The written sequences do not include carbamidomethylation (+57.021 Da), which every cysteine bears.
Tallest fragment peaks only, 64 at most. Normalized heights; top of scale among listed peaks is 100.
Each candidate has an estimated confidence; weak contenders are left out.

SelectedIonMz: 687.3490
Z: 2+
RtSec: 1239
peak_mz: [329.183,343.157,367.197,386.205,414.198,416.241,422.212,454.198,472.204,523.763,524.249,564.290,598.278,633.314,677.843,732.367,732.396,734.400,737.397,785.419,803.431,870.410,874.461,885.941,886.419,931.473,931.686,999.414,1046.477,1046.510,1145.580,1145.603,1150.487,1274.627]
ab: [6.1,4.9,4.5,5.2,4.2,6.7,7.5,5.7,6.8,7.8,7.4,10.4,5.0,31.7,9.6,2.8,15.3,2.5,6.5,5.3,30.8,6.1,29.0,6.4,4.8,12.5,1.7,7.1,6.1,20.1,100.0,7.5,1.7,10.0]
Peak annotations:
633.314: y5
732.396: y6 +V
803.431: y7 +A
874.461: y8 +A
931.473: y9 +G
1046.510: y10 +N(deam)
523.763: y10++
1145.580: y11 +V
1274.627: y12 +E
870.410: b9
785.419: y7-H2O
564.290: y11-H2O++
Potential peptides:
- VEVN(deam)GAAVESLER (prob. 0.99)
Theoretical neutral mass: 1372.6834 Da | Error: +0.0 ppm | Explained intensity: 70% | Observed mass: 1372.683 Da | Order not fixed by the main ion series: S10-R13

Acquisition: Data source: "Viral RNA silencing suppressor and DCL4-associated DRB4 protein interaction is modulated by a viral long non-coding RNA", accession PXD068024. Organism of origin: Nicotiana benthamiana. Sample conditions: material: leaf; treatment: TurboID-EYFP-p14 (bait); extract: streptavidin enrichment of biotinylated proteins; dose: 200 µM biotin; time: 40 h post-infiltration plus 6 h biotin; method: timsTOF Pro 2, DDA. Digest: trypsin.